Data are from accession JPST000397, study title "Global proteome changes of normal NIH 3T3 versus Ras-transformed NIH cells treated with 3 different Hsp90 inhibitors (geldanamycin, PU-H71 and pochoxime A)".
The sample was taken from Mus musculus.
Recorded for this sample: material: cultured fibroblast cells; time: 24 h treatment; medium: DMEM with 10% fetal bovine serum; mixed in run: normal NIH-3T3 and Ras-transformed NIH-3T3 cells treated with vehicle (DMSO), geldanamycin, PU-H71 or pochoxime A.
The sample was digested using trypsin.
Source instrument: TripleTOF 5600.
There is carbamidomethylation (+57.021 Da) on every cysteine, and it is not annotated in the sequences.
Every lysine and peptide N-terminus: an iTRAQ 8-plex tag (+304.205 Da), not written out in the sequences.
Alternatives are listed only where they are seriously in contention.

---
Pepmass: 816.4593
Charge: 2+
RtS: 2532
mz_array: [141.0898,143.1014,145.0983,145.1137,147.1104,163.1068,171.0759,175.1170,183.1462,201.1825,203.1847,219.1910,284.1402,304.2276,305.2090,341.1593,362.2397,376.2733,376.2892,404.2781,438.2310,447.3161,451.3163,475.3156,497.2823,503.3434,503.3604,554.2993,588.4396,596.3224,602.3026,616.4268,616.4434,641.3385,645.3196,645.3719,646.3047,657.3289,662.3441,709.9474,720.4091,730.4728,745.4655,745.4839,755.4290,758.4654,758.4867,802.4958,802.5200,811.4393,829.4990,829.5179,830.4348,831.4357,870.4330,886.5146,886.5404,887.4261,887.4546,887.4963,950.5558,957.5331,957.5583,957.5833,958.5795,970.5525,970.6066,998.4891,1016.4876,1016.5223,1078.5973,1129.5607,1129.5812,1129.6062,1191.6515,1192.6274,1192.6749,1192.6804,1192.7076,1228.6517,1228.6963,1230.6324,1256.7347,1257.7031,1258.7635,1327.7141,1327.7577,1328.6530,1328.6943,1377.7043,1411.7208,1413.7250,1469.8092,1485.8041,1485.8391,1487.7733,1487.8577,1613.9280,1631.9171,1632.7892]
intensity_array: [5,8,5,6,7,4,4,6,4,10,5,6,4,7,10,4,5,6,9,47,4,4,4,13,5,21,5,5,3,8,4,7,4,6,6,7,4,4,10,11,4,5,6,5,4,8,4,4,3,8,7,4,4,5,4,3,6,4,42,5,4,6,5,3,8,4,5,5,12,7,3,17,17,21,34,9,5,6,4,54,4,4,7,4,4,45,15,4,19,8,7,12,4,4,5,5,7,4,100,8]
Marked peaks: 175.1170 y1 +R | 662.3441 y5 | 830.4348 y7 +PA | 887.4546 y8 +G | 1016.4876 y9 +E | 1129.5812 y10 +L | 1228.6517 y11 +V | 404.2781 b1 +V | 503.3434 b2 +V | 616.4268 b3 +L | 745.4839 b4 +E | 802.4958 b5 +G | 970.6066 b7 +PA | 645.3196 y5-NH3 | 870.4330 y8-NH3 | 998.4891 y9-H2O | 376.2892 a1 | 588.4396 a3 | 1631.9171 precursor | 341.1593 int. PWG
Suggested sequence: VVLEGPAPWGFR
Match confidence: confident
Chemical formula: C71[13C]7H118N19[15N]O18; Monoisotopic mass: 1630.9138 Da; Error: -6.0 ppm; Matched intensity: 39%; Source protein: PDZ and LIM domain protein 7 (Pdlim7, Q3TJD7); Residues: 6-17; Species: Mus musculus; Residues the ladder does not order: P6-A7, P8-F11